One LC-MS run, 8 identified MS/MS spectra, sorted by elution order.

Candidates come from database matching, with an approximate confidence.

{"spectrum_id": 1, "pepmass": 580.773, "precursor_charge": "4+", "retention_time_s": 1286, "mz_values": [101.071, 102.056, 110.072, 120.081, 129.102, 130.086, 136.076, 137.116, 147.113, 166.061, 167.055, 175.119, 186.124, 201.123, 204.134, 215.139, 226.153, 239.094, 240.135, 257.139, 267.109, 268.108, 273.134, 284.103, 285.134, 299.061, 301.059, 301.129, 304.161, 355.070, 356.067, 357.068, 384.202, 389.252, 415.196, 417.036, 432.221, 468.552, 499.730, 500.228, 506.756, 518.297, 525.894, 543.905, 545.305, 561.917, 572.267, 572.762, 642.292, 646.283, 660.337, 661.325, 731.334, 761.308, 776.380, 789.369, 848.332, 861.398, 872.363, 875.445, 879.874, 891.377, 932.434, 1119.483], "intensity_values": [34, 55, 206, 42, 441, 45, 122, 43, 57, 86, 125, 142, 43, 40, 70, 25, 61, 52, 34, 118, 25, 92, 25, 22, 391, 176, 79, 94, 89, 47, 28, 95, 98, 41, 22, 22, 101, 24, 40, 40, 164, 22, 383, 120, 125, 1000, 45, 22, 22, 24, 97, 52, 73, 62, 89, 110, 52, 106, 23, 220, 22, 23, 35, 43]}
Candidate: KTDRGTDDSPKDSQEDLQER (90%)
Intensity explained: 15%
Explained peaks: 101.071 is immonium Q | 102.056 is immonium E | 175.119 is y_1 | 304.161 is y_2 | 415.196 is y_3-NH3 | 432.221 is y_3 | 468.552 is b_13(3+) | 545.305 is y_4 | 660.337 is y_5 | 731.334 is y_19(3+) | 789.369 is y_6 | 879.874 is b_16-NH3(2+) | 1119.483 is y_9

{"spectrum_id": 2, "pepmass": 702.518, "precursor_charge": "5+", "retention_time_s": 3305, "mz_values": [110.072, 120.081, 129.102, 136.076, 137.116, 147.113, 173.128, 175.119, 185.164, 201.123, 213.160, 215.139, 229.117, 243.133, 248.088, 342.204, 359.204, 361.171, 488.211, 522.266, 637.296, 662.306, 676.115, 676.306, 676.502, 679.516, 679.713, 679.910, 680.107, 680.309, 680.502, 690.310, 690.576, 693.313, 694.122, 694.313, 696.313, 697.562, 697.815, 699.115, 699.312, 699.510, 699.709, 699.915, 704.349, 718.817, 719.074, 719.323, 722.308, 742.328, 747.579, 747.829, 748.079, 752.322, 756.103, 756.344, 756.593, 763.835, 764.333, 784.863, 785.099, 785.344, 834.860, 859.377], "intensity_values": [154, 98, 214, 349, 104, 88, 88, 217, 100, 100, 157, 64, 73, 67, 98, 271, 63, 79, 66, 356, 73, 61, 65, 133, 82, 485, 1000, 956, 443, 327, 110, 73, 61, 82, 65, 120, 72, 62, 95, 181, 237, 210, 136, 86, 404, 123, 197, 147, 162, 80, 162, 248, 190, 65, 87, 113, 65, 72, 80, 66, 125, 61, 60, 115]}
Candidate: DTRDYAPPPRDYTYRDYGHSSSRDDYPSR (90%)
Intensity explained: 52%
Explained peaks: 110.072 is immonium H | 136.076 is immonium Y | 175.119 is y_1 | 359.204 is y_3 | 488.211 is b_4 | 522.266 is y_4 | 637.296 is y_5 | 679.516 is y_28(5+) | 679.713 is y_28(5+) iso1 | 679.910 is y_28(5+) iso2 | 680.107 is y_28(5+) iso3 | 694.313 is a_6 | 699.115 is p-NH3(5+) | 699.312 is p-NH3(5+) iso1 | 699.510 is p-NH3(5+) iso2 | 699.709 is p-NH3(5+) iso3 | 722.308 is b_6 | 742.328 is y_18(3+) | 752.322 is y_6 | 763.835 is y_13(2+) | 764.333 is y_13(2+) iso1

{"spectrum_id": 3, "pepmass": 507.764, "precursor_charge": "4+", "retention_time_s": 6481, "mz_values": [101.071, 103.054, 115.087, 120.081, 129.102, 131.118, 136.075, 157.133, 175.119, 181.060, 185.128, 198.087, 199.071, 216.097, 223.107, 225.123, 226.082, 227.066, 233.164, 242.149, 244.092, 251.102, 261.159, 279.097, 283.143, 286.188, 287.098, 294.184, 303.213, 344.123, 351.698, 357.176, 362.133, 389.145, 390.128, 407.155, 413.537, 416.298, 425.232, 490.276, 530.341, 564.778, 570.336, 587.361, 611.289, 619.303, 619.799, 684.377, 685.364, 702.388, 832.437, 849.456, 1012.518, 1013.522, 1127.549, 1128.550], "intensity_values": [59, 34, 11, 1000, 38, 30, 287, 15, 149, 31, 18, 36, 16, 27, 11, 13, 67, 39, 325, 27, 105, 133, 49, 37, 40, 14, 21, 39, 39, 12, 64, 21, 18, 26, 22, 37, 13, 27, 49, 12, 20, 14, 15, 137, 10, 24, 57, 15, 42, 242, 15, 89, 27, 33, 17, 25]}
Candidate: [+43.0058]-ALERFLQDYFDGNLKR (98%)
Intensity explained: 84%
Explained peaks: 101.071 is immonium Q | 120.081 is immonium F | 136.075 is immonium Y | 175.119 is y_1 | 216.097 is int. QD-CO | 233.164 is int. FL-CO | 242.149 is int. LQ | 244.092 is int. QD | 251.102 is int. DY-CO | 261.159 is int. FL | 279.097 is int. DY | 286.188 is y_2-NH3 | 287.098 is int. DGN | 294.184 is y_5(2+) | 303.213 is y_2 | 351.698 is y_6(2+) | 357.176 is b_3 | 407.155 is int. QDY | 416.298 is y_3 | 425.232 is y_7(2+) | 530.341 is y_4 | 570.336 is y_5-NH3 | 587.361 is y_5 | 619.303 is y_10-H2O(2+) | 684.377 is y_6-H2O | 685.364 is y_6-NH3 | 702.388 is y_6 | 832.437 is y_7-NH3 | 849.456 is y_7 | 1012.518 is y_8 | 1013.522 is y_8 iso1 | 1127.549 is y_9

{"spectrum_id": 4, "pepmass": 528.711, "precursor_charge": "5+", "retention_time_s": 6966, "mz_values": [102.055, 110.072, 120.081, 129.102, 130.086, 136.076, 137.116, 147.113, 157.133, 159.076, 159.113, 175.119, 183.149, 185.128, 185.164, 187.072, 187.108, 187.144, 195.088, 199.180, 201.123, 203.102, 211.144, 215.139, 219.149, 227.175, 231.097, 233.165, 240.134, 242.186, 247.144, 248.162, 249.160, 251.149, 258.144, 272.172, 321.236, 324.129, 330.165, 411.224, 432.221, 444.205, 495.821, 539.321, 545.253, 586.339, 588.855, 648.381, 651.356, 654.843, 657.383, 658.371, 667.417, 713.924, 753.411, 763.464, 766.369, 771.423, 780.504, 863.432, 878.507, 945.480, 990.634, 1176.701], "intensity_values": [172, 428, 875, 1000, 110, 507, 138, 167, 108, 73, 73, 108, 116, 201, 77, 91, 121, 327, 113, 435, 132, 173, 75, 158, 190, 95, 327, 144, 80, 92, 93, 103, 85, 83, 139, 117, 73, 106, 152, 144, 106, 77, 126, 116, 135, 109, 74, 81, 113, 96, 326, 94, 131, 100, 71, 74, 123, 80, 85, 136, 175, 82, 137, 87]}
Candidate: LIKEGETITEVIHGEPIIKKYTK (99%)
Intensity explained: 49%
Explained peaks: 102.055 is immonium E | 110.072 is immonium H | 129.102 is y_1-H2O | 130.086 is y_1-NH3 | 136.076 is immonium Y | 147.113 is y_1 | 199.180 is a_2 | 227.175 is b_2 | 248.162 is y_2 | 324.129 is int. HGE | 330.165 is int. TEV | 411.224 is y_3 | 495.821 is y_8(2+) | 539.321 is y_4 | 588.855 is y_10(2+) | 648.381 is y_11-H2O(2+) | 657.383 is y_11(2+) | 658.371 is b_18(3+) | 667.417 is y_5 | 713.924 is y_12(2+) | 753.411 is b_7-H2O | 763.464 is y_13(2+) | 771.423 is b_7 | 780.504 is y_6 | 878.507 is y_15(2+) | 990.634 is y_8 | 1176.701 is y_10

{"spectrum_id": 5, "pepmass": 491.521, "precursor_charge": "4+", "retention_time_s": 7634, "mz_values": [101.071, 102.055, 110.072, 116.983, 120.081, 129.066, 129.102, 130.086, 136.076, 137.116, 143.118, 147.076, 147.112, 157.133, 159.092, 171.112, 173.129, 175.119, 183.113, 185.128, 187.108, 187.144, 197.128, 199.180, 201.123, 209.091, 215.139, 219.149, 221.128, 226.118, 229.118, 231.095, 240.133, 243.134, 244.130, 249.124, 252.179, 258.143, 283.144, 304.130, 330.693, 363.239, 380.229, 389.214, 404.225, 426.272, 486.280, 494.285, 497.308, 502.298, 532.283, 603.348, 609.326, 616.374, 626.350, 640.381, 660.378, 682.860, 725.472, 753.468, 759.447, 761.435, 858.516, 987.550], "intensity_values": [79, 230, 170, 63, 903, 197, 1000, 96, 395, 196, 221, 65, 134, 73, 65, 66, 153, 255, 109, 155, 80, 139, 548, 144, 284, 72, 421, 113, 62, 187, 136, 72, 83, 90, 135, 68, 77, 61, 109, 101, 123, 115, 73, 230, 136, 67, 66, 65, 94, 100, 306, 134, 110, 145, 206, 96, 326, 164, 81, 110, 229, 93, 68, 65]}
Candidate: EILDKFTEEVVKQTQR (99%)
Intensity explained: 34%
Explained peaks: 101.071 is immonium Q | 102.055 is a_1 | 120.081 is immonium F | 175.119 is y_1 | 215.139 is a_2 | 243.134 is b_2 | 330.693 is y_5(2+) | 380.229 is y_6(2+) | 404.225 is y_3 | 494.285 is y_8(2+) | 532.283 is y_4 | 609.326 is y_10(2+) | 660.378 is y_5 | 682.860 is y_11(2+) | 759.447 is y_6 | 858.516 is y_7 | 987.550 is y_8

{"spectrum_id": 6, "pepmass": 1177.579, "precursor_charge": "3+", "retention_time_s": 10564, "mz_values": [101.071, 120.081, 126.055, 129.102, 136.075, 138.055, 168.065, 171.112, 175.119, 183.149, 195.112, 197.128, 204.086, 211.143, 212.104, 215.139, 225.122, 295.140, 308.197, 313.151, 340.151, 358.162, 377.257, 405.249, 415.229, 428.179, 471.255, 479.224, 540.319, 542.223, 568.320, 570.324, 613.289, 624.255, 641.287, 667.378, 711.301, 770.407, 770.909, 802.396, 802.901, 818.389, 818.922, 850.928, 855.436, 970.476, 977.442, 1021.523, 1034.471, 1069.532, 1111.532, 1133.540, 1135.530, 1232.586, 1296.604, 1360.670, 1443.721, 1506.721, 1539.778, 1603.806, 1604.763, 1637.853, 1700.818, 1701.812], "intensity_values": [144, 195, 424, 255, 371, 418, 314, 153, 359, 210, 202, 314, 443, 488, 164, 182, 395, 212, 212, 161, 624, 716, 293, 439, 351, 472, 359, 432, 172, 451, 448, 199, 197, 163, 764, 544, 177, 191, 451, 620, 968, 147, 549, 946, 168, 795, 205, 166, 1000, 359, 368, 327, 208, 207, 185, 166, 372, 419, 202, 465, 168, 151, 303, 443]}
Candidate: ELDLPSQDNVSLTSTETPPPLYVGPC[+57.0215]QLGM[+15.9949]QK (90%)
Intensity explained: 63%
Explained peaks: 101.071 is immonium Q | 129.102 is y_1-H2O | 136.075 is immonium Y | 215.139 is a_2 | 225.122 is b_2-H2O | 295.140 is int. PSQ-H2O | 308.197 is int. PPL | 313.151 is int. PSQ | 340.151 is b_3-H2O | 358.162 is b_3 | 405.249 is int. PPPL | 415.229 is y_4-CH4SO | 428.179 is int. PSQD | 471.255 is int. PPLY | 479.224 is y_4 | 570.324 is int. PPLYV | 641.287 is int. PSQDNV | 667.378 is int. PPPLYV | 802.396 is y_14(2+) | 802.901 is y_14(2+) iso1 | 818.922 is y_15-CH4SO(2+) | 850.928 is y_15(2+) | 970.476 is y_9-CH4SO | 977.442 is y_8 | 1034.471 is y_9 | 1111.532 is b_10 | 1133.540 is y_10 | 1296.604 is y_11 | 1506.721 is y_13 | 1603.806 is y_14 | 1700.818 is y_15 | 1701.812 is y_15 iso1

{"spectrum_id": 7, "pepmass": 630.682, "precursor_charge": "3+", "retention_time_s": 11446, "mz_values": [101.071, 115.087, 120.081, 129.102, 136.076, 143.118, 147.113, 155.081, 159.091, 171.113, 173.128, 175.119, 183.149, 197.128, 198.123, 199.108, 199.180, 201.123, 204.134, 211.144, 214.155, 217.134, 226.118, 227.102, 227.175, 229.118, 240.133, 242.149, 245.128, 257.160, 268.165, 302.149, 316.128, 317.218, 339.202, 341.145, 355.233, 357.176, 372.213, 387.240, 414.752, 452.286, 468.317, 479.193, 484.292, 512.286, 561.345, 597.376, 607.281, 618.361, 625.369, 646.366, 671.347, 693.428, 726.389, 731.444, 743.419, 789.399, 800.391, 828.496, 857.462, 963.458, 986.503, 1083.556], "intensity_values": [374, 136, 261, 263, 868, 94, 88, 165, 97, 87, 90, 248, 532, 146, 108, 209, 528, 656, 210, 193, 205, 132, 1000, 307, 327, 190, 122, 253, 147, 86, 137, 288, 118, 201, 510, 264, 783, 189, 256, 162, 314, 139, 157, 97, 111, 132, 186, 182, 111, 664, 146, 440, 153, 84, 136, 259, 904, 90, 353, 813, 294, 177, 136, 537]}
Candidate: LIQIPQLPENPPNFLR at M+1 (85%)
Intensity explained: 37%
Explained peaks: 101.071 is immonium Q | 120.081 is immonium F | 175.119 is y_1 | 199.180 is a_2 | 227.175 is b_2 | 339.202 is int. QIP | 341.145 is int. PEN | 355.233 is b_3 | 372.213 is y_6(2+) | 452.286 is int. IQIP | 468.317 is b_4 | 512.286 is y_13(3+) | 646.366 is y_5 | 693.428 is b_6 | 726.389 is y_6-NH3 | 743.419 is y_6 | 857.462 is y_7 | 986.503 is y_8 | 1083.556 is y_9
Apparently also in the isolation window: DIQKWEYVPLGPFLGK/3 at m/z 630.68, with 147.113 is y_1 | 204.134 is y_2 | 229.118 is b_2 | 317.218 is y_3 | 357.176 is b_3 | 618.361 is y_6 | 671.347 is b_5 | 731.444 is y_7 | 800.391 is b_6 | 828.496 is y_8 | 963.458 is b_7

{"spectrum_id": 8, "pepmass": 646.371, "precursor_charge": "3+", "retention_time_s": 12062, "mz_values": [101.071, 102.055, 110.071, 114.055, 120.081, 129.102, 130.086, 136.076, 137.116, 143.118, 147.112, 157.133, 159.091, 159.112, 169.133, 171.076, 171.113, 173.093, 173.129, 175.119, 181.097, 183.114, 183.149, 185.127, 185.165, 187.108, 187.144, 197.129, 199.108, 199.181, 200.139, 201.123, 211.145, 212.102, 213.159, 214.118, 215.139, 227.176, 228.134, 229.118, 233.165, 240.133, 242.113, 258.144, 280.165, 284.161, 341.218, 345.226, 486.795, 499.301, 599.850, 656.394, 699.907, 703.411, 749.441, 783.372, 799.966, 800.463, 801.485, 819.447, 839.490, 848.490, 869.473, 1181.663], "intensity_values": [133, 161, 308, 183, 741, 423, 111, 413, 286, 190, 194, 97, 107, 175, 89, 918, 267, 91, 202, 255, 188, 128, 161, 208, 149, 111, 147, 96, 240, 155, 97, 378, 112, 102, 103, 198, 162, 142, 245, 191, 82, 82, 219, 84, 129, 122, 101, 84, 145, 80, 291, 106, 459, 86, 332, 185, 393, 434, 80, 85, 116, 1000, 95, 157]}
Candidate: [+42.0106]-AGAPTVSLPELRSLLASGR (99%)
Intensity explained: 39%
Explained peaks: 102.055 is immonium E | 114.055 is b_1 | 171.076 is b_2 | 175.119 is y_1 | 214.118 is a_3 | 242.113 is b_3 | 599.850 is y_11(2+) | 656.394 is y_12(2+) | 699.907 is y_13(2+) | 703.411 is y_7 | 749.441 is y_14(2+) | 799.966 is y_15(2+) | 800.463 is y_15(2+) iso1 | 839.490 is y_16-H2O(2+) | 848.490 is y_16(2+) | 1181.663 is y_11-NH3

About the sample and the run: Sample organism: Homo sapiens. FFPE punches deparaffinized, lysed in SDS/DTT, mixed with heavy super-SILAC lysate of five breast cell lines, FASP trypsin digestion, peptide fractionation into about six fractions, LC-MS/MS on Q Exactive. Experimental condition: material: breast tumour tissue (FFPE) spiked with super-SILAC mix. Digest: trypsin. Fragmentation was carried out by HCD.